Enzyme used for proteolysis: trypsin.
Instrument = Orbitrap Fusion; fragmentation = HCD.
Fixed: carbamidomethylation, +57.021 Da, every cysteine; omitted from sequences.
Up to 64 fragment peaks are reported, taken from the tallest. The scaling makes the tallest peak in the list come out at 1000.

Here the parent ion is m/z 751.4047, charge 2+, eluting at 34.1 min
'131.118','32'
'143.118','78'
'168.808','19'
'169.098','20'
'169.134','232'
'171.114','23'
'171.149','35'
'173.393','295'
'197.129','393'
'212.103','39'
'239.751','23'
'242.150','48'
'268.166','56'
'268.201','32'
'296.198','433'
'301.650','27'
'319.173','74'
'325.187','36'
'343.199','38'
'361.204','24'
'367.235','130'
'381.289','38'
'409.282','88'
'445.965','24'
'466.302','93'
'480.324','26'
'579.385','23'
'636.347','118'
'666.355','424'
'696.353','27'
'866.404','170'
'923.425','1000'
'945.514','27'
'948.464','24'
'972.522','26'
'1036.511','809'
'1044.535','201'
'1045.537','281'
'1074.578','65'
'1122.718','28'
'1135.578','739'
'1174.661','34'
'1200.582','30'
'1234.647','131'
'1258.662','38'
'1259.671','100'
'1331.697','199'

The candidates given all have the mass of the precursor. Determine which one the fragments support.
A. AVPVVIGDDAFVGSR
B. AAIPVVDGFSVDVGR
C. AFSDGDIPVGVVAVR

Option A. Matched b and y ions by option: 14 for A, 0 for B and 0 for C.

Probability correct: 99%
Interpreted peaks: 143.118 a2 | 169.134 internal VP-CO | 171.114 b2 | 197.129 internal VP | 268.166 b3 | 296.198 internal VPV | 319.173 y3 | 367.235 b4 | 409.282 internal PVVI | 466.302 b5 | 579.385 b6 | 636.347 y6 | 666.355 y13++ | 866.404 y8 | 923.425 y9 | 1036.511 y10 | 1135.578 y11 | 1234.647 y12 | 1331.697 y13